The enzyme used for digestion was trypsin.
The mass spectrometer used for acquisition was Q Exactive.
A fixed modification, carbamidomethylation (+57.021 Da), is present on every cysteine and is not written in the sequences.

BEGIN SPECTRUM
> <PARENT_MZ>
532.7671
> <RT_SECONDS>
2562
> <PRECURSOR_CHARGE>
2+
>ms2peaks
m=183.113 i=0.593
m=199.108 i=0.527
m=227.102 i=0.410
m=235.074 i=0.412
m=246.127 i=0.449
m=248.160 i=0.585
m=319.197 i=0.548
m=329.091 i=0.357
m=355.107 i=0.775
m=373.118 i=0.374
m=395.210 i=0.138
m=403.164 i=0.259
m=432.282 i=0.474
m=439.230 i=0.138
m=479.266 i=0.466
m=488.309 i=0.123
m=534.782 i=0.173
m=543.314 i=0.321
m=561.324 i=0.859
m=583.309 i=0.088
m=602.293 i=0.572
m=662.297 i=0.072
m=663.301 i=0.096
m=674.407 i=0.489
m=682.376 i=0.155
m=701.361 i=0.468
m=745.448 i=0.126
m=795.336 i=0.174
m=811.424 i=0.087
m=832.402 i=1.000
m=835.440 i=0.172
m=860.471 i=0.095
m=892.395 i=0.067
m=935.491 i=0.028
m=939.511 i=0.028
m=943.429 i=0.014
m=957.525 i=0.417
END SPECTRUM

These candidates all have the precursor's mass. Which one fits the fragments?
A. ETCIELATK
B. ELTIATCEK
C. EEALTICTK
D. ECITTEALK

A. b and y ions matched: 6 for A, 1 for B, 2 for C and 3 for D.

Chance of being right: 99%
Identified fragments: 248.160 y_2 | 319.197 y_3 | 373.118 b_3-H2O | 403.164 internal-CIE | 432.282 y_4 | 543.314 y_5-H2O | 561.324 y_5 | 674.407 y_6 | 935.491 y_8
Likely co-fragmented peptide: SM(+15.99)MVYYTR (2+, m/z 533.74): 235.074 b_2 | 439.230 y_3 | 602.293 y_4 | 701.361 y_5 | 832.402 y_6